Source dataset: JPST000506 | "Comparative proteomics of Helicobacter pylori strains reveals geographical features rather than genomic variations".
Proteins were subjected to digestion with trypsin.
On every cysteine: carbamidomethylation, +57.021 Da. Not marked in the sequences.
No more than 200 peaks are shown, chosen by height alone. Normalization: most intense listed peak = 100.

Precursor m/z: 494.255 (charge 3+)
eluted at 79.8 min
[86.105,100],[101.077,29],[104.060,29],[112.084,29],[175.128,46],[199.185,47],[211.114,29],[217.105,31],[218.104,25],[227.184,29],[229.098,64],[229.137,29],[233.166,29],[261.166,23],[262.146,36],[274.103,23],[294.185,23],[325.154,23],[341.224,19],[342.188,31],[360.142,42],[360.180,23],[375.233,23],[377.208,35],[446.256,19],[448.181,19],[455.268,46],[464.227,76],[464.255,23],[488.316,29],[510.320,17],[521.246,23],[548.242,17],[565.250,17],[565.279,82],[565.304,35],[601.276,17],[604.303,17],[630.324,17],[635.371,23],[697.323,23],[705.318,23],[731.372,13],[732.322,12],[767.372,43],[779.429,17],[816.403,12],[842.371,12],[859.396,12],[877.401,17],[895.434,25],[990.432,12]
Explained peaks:
* 464.227 = y4
* 565.279 = y5 +T
* 767.372 = y7 +TT
* 895.434 = y8 +Q
* 341.224 = b3 +ILN
* 455.268 = b4 +N
* 548.242 = y5-17
* 325.154 = y6-17^2+
* 697.323 = b6-17
* 199.185 = a2
ID: ILNNMQTTTSMAR
Confidence: 99%
Modifications: none; Calculated monoisotopic mass: 1479.7174 Da; Share of listed intensity explained: 26%; Cleavages seen: 6 of 12; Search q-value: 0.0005; Observed mass: 1479.743 Da